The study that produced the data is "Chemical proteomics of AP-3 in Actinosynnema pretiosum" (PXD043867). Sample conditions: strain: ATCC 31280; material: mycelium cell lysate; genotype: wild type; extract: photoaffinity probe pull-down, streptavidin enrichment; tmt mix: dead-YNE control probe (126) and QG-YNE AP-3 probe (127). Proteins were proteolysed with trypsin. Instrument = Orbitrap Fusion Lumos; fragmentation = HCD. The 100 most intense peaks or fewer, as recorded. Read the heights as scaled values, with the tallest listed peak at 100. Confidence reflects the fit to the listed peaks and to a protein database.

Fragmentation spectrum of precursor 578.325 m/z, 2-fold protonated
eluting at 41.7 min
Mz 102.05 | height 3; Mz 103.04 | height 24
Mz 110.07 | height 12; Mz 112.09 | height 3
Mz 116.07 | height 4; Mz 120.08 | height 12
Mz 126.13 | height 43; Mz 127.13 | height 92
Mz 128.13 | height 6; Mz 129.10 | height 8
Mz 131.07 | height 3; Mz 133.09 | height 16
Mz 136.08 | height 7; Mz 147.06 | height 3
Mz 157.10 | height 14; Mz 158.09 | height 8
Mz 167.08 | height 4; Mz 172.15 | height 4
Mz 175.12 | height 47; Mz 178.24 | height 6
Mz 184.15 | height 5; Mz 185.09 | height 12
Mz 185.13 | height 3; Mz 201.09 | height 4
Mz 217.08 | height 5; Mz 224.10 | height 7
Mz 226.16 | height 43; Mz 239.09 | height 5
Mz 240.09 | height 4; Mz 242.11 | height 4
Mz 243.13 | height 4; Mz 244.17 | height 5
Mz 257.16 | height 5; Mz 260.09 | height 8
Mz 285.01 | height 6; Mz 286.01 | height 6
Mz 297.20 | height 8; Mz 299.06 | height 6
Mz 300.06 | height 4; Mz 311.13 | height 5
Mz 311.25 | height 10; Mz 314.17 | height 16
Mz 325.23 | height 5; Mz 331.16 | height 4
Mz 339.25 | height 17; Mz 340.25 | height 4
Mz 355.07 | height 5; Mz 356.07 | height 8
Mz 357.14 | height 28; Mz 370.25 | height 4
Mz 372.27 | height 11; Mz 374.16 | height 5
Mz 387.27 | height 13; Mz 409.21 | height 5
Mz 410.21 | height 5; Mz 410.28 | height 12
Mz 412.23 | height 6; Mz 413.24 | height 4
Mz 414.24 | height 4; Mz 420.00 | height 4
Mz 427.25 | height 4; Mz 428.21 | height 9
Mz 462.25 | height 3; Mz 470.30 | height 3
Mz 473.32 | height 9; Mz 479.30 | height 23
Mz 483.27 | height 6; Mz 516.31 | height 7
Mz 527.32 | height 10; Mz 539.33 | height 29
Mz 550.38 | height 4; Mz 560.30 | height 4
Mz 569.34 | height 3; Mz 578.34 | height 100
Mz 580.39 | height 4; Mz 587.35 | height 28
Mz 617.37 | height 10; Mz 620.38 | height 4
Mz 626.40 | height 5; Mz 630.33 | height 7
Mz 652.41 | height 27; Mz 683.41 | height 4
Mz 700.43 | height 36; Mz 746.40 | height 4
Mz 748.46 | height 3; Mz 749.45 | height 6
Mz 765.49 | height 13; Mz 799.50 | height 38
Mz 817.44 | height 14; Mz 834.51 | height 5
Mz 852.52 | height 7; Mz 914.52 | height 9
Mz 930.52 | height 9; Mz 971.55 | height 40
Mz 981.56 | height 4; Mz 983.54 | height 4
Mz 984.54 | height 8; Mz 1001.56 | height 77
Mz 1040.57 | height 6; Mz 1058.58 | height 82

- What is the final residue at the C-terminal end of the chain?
  Residue: arginine (R).

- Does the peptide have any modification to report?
  No, nothing to report.

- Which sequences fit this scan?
  PSGDVLAELVR (almost certain)

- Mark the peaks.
  102.05: immonium E; 112.09: immonium R-NH3; 157.10: a(2); 158.09: y(1)-NH3; 167.08: b(2)-H2O; 175.12: y(1); 185.09: b(2); 224.10: b(3)-H2O; 242.11: b(3); 257.16: y(2)-NH3; 260.09: SGD internal; 314.17: LAE internal; 357.14: b(4); 370.25: y(3)-NH3; 387.27: y(3); 413.24: VLAE internal; 427.25: LAEL internal; 516.31: y(4); 569.34: y(5)-H2O; 587.35: y(5); 683.41: y(6)-NH3; 700.43: y(6); 799.50: y(7); 914.52: y(8); 971.55: y(9); 1040.57: y(10)-H2O; 1058.58: y(10)

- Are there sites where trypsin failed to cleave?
  Zero.

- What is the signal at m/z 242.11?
  Peak m/z 242.11 -> b(3): the first 3 residues (PSG), charge 1+.

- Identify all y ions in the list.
  y1, y3, y4, y5, y6, y7, y8, y9 and y10.